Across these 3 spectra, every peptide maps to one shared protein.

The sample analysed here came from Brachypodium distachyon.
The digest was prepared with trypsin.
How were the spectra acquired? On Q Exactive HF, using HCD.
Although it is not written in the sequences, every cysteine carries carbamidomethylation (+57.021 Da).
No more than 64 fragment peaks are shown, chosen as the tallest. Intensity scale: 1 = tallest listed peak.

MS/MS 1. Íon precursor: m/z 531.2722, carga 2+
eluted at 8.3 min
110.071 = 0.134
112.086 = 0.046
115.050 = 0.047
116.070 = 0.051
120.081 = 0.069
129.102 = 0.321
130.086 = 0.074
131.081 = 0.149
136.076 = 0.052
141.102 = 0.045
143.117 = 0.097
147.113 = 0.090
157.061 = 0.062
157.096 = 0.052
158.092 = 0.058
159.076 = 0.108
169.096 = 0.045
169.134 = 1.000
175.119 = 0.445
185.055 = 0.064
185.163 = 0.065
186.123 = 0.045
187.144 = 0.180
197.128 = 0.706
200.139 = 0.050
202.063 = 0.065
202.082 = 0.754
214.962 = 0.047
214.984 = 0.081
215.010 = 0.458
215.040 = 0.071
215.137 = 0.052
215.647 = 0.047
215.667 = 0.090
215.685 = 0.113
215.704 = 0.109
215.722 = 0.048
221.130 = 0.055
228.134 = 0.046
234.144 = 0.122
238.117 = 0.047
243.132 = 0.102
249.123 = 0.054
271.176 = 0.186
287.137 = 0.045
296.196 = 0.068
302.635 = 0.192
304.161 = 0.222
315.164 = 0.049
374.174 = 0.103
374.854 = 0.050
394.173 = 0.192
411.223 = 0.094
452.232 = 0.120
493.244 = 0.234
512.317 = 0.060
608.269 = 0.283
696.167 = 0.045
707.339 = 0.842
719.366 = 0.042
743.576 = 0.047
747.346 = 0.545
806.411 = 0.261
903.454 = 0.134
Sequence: ASPVVDVCSK 99%
Interpreted peaks: 147.11 -> y_1 | 234.14 -> y_2 | 394.17 -> y_3 | 493.24 -> y_4 | 608.27 -> y_5 | 707.34 -> y_6 | 806.41 -> y_7 | 903.45 -> y_8 | 452.23 -> y_8^2 | 159.08 -> b_2 | 129.10 -> y_1-H2O | 130.09 -> y_1-NH3 | 238.12 -> b_3-H2O | 131.08 -> a_2 | 228.13 -> a_3 | 296.20 -> internal-PVV | 411.22 -> internal-PVVD

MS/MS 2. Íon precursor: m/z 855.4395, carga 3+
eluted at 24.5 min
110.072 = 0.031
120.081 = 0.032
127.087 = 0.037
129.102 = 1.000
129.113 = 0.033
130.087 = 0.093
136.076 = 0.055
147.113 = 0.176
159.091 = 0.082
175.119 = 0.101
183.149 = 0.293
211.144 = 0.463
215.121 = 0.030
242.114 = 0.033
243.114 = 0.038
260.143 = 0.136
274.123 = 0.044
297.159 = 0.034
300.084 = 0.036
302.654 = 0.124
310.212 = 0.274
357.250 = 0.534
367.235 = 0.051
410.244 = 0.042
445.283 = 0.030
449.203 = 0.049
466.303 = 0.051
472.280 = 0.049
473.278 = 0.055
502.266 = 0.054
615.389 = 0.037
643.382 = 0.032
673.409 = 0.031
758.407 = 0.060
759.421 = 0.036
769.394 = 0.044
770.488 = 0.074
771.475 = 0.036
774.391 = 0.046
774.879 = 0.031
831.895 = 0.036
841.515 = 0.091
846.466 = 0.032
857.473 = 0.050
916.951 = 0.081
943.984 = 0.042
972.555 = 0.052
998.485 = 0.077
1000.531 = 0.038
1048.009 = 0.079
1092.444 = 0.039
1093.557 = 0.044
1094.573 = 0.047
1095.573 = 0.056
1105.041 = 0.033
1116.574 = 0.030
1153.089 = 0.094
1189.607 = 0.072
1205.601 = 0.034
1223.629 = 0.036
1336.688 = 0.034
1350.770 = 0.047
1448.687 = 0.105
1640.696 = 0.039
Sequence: MKPLVYGLDVGSDGCMAGKLDPIK 99%
Interpreted peaks: 147.11 -> y_1 | 357.25 -> y_3 | 472.28 -> y_4 | 841.52 -> y_8 | 972.56 -> y_9 | 1189.61 -> y_11 | 1448.69 -> y_14 | 831.90 -> y_16^2 | 916.95 -> y_18^2 | 998.49 -> y_19^2 | 1048.01 -> y_20^2 | 1153.09 -> y_22^2 | 260.14 -> b_2 | 129.10 -> y_1-H2O | 130.09 -> y_1-NH3 | 243.11 -> b_2-NH3 | 310.21 -> internal-PLV | 449.20 -> internal-YGLD | 473.28 -> internal-PLVY | 643.38 -> internal-PLVYGL | 136.08 -> imm. Y

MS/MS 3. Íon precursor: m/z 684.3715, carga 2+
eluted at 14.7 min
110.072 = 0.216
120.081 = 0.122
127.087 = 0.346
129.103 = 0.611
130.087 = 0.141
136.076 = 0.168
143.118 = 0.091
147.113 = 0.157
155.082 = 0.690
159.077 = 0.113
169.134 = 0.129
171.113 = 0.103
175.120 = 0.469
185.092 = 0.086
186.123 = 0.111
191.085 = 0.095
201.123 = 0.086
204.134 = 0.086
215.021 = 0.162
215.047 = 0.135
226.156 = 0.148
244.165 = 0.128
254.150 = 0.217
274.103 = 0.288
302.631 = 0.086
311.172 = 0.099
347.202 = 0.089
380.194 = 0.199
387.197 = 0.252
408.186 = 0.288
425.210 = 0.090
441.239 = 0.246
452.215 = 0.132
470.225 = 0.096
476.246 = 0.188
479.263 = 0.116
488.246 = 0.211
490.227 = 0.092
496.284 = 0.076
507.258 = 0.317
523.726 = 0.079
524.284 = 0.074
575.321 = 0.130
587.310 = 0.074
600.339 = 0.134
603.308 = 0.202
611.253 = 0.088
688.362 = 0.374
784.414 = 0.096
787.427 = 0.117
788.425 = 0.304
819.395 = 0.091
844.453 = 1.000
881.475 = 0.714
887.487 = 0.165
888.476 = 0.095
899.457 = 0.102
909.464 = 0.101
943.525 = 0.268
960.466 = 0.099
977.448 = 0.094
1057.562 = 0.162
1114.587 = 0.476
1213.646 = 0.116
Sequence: GPVGNVGVTVTPDR 99%
Interpreted peaks: 175.12 -> y_1 | 387.20 -> y_3 | 488.25 -> y_4 | 587.31 -> y_5 | 688.36 -> y_6 | 787.43 -> y_7 | 844.45 -> y_8 | 943.53 -> y_9 | 1057.56 -> y_10 | 1114.59 -> y_11 | 1213.65 -> y_12 | 155.08 -> b_2 | 254.15 -> b_3 | 311.17 -> b_4 | 425.21 -> b_5 | 524.28 -> b_6 | 408.19 -> b_5-NH3 | 507.26 -> b_6-NH3 | 127.09 -> a_2 | 226.16 -> a_3 | 496.28 -> a_6 | 201.12 -> internal-VT

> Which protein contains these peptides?
Subtilisin-like protease (BRADI_2g51440v3, A0A0Q3N0I0).

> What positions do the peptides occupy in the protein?
MKPLVYGLDVGSDGCMAGKLDPIK (378-401), ASPVVDVCSK (650-659), GPVGNVGVTVTPDR (707-720).

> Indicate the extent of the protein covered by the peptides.
48 of 783 amino acid residues (6%).